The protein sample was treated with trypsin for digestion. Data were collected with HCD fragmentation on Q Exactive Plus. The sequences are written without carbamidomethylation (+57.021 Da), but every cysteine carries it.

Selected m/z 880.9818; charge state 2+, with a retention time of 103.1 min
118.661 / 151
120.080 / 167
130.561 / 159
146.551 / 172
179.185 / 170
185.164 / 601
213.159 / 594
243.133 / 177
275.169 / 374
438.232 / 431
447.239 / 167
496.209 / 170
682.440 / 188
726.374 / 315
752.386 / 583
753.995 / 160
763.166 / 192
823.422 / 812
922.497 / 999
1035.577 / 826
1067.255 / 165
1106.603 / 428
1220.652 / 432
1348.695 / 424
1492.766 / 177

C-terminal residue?
The residue is lysine (K).

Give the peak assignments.
275.169 [y3 +GAK]; 438.232 [y4 +Y]; 752.386 [y8]; 823.422 [y9 +A]; 922.497 [y10 +V]; 1035.577 [y11 +L]; 1106.603 [y12 +A]; 1220.652 [y13 +N]; 1348.695 [y15 +GA]; 213.159 [b2 +VI]; 726.374 [b8]; 185.164 [a2]; 243.133 [int. IE]

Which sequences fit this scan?
VIEAGANALVAGSAVYGAK - 99%